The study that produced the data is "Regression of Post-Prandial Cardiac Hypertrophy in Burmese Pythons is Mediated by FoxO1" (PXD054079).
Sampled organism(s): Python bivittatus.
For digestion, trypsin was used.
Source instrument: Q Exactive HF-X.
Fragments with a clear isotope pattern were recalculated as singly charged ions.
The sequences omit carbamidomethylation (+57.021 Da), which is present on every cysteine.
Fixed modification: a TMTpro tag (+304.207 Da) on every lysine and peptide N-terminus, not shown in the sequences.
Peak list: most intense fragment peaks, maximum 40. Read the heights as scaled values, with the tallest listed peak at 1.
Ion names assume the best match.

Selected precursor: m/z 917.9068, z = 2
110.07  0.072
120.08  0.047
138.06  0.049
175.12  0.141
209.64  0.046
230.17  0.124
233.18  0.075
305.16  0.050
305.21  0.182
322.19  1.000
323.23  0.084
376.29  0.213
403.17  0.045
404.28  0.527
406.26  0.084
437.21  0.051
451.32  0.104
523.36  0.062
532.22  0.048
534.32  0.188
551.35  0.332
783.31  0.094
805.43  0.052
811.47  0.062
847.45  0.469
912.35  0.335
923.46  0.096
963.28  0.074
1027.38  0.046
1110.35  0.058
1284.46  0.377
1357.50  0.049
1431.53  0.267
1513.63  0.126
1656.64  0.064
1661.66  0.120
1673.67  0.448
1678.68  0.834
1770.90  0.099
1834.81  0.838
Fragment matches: y1 +R (175.12) | y2 +F (322.19) | y3 +D (437.21) | y6 +CGE (783.31) | y7 +E (912.35) | y8 +D (1027.38) | y10 +PC (1284.46) | y11 +F (1431.53) | b1 +V (404.28) | b2 +F (551.35) | b5 +PCD (923.46) | b10 (1513.63) | y2-NH3 (305.16) | a1 (376.29) | a2 (523.36) | p (1834.81) | imm F (120.08) | whole tag (305.21)
Best match: VFPCDECGEDFR (99%)
PTMs: only the fixed ones | Theoretical neutral mass: 1833.7987 Da | Error: +0.2 ppm | Intensity explained: 60% | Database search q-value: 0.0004 | Protein match: Sulfhydryl oxidase (GFER, A0A9F5JBE4) | Species: Python bivittatus | Observed mass: 1833.799 Da | Residues the ladder does not order: P3-C4, C7-E9